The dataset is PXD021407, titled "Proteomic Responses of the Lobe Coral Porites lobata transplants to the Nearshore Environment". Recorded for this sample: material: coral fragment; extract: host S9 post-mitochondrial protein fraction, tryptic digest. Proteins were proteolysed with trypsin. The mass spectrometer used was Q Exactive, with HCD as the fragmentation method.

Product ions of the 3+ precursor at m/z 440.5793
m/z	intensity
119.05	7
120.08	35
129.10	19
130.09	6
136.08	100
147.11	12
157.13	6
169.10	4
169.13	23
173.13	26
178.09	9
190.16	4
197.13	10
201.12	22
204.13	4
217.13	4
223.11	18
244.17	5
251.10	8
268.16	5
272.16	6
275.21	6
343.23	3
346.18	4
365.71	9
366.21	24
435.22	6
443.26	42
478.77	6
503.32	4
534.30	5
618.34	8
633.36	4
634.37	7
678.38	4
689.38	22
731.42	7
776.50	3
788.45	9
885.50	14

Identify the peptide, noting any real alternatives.
YSLAPVADEVKK 99%

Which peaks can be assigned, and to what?
147.11 -> y1 +K, 275.21 -> y2 +K, 503.32 -> y4 +EV, 618.34 -> y5 +D, 689.38 -> y6 +A, 788.45 -> y7 +V, 885.50 -> y8 +P, 443.26 -> y8^2+, 478.77 -> y9^2+ +A, 251.10 -> b2 +YS, 435.22 -> b4 +LA, 129.10 -> y1-H2O, 130.09 -> y1-NH3, 346.18 -> b3-H2O, 223.11 -> a2, 169.10 -> int. AP, 169.13 -> int. PV-CO, 173.13 -> int. SL-CO, 197.13 -> int. PV, 201.12 -> int. SL, 268.16 -> int. APV, 272.16 -> int. SLA, 136.08 -> immonium Y

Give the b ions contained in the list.
b2 and b4.